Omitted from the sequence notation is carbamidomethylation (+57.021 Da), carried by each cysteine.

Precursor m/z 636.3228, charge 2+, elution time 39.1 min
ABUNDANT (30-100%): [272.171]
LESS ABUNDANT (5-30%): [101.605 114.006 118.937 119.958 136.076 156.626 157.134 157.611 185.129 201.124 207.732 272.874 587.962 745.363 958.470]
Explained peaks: [(272.171, "y2 +PR"), (745.363, "y6"), (958.470, "y9 +GGV"), (185.129, "b2 +LA"), (157.134, "a2")]
Possible identities: {"LAEGGVAWTDPR": "very likely, 90%"}
Molecular formula: C56H86N16O18
Mass error: +0.4 ppm
Bond coverage: 4 of 11
Residues the ladder does not order: L1-A2, G4-V6, A7-D10, P11-R12

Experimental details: Proteins were digested with trypsin. The instrument in this experiment was Q Exactive; ions were fragmented by HCD.